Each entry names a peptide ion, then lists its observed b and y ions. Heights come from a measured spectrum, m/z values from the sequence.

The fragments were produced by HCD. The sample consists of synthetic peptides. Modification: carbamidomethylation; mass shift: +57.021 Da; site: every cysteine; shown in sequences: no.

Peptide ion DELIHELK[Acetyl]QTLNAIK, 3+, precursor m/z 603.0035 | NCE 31
147.113 29 y(1)
245.077 100 b(2)
260.197 20 y(2)
331.234 14 y(3)
358.161 26 b(3)
445.277 35 y(4)
479.290 10 y(8)++
510.772 9 b(8)++
558.361 48 y(5)
574.801 5 b(9)++
608.304 18 b(5)
625.325 7 b(10)++
659.409 91 y(6)
668.883 75 y(11)++
725.425 34 y(12)++
737.346 55 b(6)
774.407 8 b(13)++
781.967 69 y(13)++
787.467 78 y(7)
850.430 64 b(7)
957.573 21 y(8)
1020.536 32 b(8)
1070.657 15 y(9)
1148.595 7 b(9)
1199.699 23 y(10)
1336.758 2 y(11)

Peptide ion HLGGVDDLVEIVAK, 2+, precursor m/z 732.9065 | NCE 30
147.113 23 y(1)
218.150 30 y(2)
251.150 100 b(2)
308.172 5 b(3)
317.218 19 y(3)
365.193 4 b(4)
404.203 6 b(8)++
430.302 13 y(4)
453.738 15 b(9)++
464.262 7 b(5)
518.259 17 b(10)++
559.345 10 y(5)
574.801 9 b(11)++
579.289 7 b(6)
624.335 3 b(12)++
658.413 4 y(6)
664.377 4 y(13)++
694.315 8 b(7)
771.497 3 y(7)
807.400 14 b(8)
886.524 8 y(8)
906.468 13 b(9)
1001.551 8 y(9)
1035.510 33 b(10)
1100.620 2 y(10)
1148.595 18 b(11)
1157.641 7 y(11)
1214.663 66 y(12)
1247.663 11 b(12)
1318.700 5 b(13)
1327.747 14 y(13)

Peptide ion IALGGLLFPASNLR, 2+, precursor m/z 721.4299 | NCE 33
175.119 6 y(1)
185.128 26 b(2)
298.213 4 b(3)
355.234 2 b(4)
402.722 1 y(7)++
412.255 25 b(5)
489.278 3 y(4)
525.340 19 b(6)
560.315 4 y(5)
638.424 4 b(7)
657.368 100 y(6)
804.436 77 y(7)
917.520 60 y(8)
1030.604 11 y(9)
1087.626 18 y(10)
1144.647 40 y(11)
1257.731 10 y(12)
1328.769 3 y(13)

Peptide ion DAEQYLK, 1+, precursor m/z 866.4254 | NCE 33
147.113 27 y(1)
187.071 40 b(2)
260.197 34 y(2)
316.114 82 b(3)
423.260 62 y(3)
444.173 100 b(4)
551.319 20 y(4)
607.236 74 b(5)
680.361 11 y(5)
720.320 9 b(6)
751.398 14 y(6)